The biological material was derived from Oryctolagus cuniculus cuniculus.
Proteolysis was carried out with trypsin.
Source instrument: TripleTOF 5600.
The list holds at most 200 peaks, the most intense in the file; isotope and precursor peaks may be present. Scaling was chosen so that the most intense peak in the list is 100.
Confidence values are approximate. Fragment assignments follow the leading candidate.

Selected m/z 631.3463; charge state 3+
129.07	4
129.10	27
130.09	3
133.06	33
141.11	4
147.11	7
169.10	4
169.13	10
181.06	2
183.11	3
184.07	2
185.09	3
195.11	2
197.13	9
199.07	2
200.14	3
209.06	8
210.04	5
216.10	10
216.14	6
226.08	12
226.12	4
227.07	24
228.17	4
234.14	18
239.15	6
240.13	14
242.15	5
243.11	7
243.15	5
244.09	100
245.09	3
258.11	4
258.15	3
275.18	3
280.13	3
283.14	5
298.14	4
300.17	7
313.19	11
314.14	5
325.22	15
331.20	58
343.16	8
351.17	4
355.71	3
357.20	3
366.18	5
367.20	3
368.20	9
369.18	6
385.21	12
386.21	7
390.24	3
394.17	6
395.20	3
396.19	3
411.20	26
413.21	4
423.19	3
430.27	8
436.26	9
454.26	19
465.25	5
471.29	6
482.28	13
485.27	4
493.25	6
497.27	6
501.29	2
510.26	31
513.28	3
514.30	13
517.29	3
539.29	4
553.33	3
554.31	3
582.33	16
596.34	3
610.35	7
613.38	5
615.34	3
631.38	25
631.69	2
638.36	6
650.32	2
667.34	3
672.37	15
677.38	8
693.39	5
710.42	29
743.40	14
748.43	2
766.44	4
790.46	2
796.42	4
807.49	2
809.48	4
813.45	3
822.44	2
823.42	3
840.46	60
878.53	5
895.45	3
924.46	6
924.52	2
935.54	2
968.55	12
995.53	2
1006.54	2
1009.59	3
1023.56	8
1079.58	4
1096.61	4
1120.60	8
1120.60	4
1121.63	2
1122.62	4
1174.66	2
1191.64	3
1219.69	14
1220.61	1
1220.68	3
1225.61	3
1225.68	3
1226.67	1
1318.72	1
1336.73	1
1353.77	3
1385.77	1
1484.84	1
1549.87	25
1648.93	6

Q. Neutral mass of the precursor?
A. In daltons, 1891.017, from (m/z − 1.00728) × 3.

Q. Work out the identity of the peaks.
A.
* 147.11 = y_1 +K
* 234.14 = y_2 +S
* 331.20 = y_3 +P
* 430.27 = y_4 +V
* 615.34 = y_6 +GQ
* 672.37 = y_7 +G
* 743.40 = y_8 +A
* 840.46 = y_9 +P
* 968.55 = y_10 +K
* 1096.61 = y_11 +Q
* 1353.77 = y_13 +KE
* 677.38 = y_13^2+
* 1549.87 = y_15 +PV
* 517.29 = y_15^3+
* 1648.93 = y_16 +V
* 244.09 = b_2 +DQ
* 343.16 = b_3 +V
* 539.29 = b_5 +PV
* 796.42 = b_7 +KE
* 924.46 = b_8 +Q
* 129.10 = y_1-H2O
* 130.09 = y_1-NH3
* 216.14 = y_2-H2O
* 313.19 = y_3-H2O
* 822.44 = y_9-H2O
* 823.42 = y_9-NH3
* 1079.58 = y_11-NH3
* 1336.73 = y_13-NH3
* 766.44 = y_15-H2O^2+
* 226.08 = b_2-H2O
* 227.07 = b_2-NH3
* 423.19 = b_4-NH3
* 216.10 = a_2
* 169.10 = internal-PA
* 169.13 = internal-VP-CO
* 185.09 = internal-PS
* 197.13 = internal-VP
* 226.12 = internal-PAG
* 228.17 = internal-VK
* 243.11 = internal-GGQ
* 258.11 = internal-EQ
* 283.14 = internal-PAGG
* 314.14 = internal-AGGQ
* 368.20 = internal-KEQ-H2O
* 386.21 = internal-KEQ
* 454.26 = internal-PVKE
* 510.26 = internal-PAGGQV
* 514.30 = internal-KEQK
* 710.42 = internal-PVKEQK

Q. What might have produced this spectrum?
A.
1. DQVPVKEQKPAGGQVPSK (confidence 0.99)